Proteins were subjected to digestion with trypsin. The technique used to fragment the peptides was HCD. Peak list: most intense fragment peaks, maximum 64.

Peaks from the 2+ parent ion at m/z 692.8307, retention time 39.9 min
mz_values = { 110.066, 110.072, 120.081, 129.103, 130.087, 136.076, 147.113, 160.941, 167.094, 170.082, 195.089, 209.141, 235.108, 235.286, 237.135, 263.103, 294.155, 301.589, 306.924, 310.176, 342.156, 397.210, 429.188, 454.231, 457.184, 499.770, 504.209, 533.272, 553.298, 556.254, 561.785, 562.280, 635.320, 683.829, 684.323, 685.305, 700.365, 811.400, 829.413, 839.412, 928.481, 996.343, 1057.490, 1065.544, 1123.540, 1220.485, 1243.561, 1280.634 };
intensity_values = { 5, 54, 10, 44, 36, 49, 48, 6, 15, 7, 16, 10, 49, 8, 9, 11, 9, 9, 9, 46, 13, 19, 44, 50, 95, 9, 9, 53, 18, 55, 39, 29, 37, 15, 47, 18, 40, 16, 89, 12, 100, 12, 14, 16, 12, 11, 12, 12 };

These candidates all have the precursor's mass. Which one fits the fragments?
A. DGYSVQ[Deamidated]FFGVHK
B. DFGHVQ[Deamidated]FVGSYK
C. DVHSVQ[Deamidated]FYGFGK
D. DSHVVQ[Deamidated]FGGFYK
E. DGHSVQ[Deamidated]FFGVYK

Which one? B, DFGHVQ[Deamidated]FVGSYK.

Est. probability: 99%
Labelled peaks: 110.072 is imm H, 120.081 is imm F, 129.103 is y1-H2O, 130.087 is y1-NH3, 136.076 is imm Y, 147.113 is y1, 167.094 is int. GH-CO, 195.089 is int. GH, 209.141 is int. HV-CO, 235.108 is a2, 237.135 is int. HV, 263.103 is b2, 294.155 is int. GHV, 310.176 is y2, 342.156 is int. FGH, 397.210 is y3, 429.188 is a4, 454.231 is y4, 457.184 is b4, 533.272 is y9++, 553.298 is y5, 556.254 is b5, 561.785 is y10++, 635.320 is y11++, 683.829 is precursor-H2O++, 684.323 is precursor-NH3++, 685.305 is b6, 700.365 is y6, 811.400 is y7-H2O, 829.413 is y7, 928.481 is y8, 1057.490 is b10-H2O, 1065.544 is y9